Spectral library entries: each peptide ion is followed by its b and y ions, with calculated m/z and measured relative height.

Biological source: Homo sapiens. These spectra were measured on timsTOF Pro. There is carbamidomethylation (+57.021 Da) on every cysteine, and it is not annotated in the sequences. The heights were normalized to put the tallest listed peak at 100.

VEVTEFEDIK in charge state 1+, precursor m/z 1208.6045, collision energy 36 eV
328.187 52 b3
504.266 78 y4
834.388 40 b7
949.415 97 b8
980.494 100 y8
1062.499 50 b9

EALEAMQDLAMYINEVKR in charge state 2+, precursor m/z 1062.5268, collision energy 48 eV
201.087 100 b2
314.171 76 b3
402.282 14 y3
443.214 46 b4
514.251 77 b5
531.325 25 y4
645.291 33 b6
645.368 52 y5
758.452 54 y6
773.350 29 b7
888.377 59 b8
921.515 30 y7
1001.461 33 b9
1052.556 13 y8
1072.498 25 b10
1123.593 58 y9
1236.677 28 y10
1351.704 27 y11
1479.762 35 y12

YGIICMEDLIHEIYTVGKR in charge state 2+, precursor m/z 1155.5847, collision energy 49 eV
334.176 22 b3
360.235 23 y3
459.304 37 y4
560.352 38 y5
607.291 88 b5
723.415 75 y6
738.331 75 b6
836.499 80 y7
867.374 100 b7
965.541 65 y8
982.401 82 b8
1102.600 53 y9
1215.684 22 y10
1443.795 68 y12

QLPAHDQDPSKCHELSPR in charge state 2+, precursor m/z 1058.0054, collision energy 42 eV
662.326 15 b6
738.389 81 y6
790.384 27 b7
898.420 46 y7
905.411 100 b8
1210.600 30 y10
1217.591 12 b11

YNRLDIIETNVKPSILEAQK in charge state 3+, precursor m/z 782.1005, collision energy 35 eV
331.666 100 b5++
346.208 45 y3
434.215 24 b3
443.256 19 y8++
475.251 57 y4
507.303 22 y9++
509.272 11 b8++
588.335 48 y5
613.859 64 y11++
616.817 10 b10++
662.326 58 b5
664.383 61 y12++
701.419 27 y6
728.904 18 y13++
730.399 47 b12++
775.410 34 b6
785.446 18 y14++
841.988 9 y15++
878.983 39 b15++
885.504 60 y8
888.494 18 b7
1000.047 60 b17++
1013.599 9 y9
1017.536 11 b8
1118.584 37 b9
1226.710 9 y11
1232.627 59 b10
1331.695 42 b11

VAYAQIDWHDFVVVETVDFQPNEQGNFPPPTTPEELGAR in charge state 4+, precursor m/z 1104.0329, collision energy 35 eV
416.262 28 y4
545.304 7 y5
584.304 9 y11++
600.278 44 b10++
632.830 100 y12++
706.364 38 y13++
723.346 26 b12++
761.383 25 b7
771.400 29 y7
772.880 22 b13++
822.414 37 b14++
872.447 19 y8
886.936 40 b15++
937.460 34 b16++
986.994 21 b17++
1025.995 27 y19++
1044.507 47 b18++
1070.548 20 y10
1084.521 40 b9
1118.042 16 b19++
1163.559 31 y21++
1167.600 29 y11
1182.071 33 b20++
1230.597 32 b21++
1264.653 15 y12
1270.606 34 y23++
1445.685 20 b12
1575.236 8 b27++

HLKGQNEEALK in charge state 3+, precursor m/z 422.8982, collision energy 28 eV
218.637 22 b4++
251.150 92 b2
260.197 22 y2
331.234 41 y3
339.688 39 b6++
379.245 44 b3
404.209 50 b7++
416.214 88 y7++
436.267 57 b4
460.277 45 y4
468.730 100 b8++
564.325 48 b5
565.314 52 y10++
589.319 46 y5
678.368 12 b6
703.362 9 y6
807.411 40 b7
888.442 11 y8
1007.490 15 b9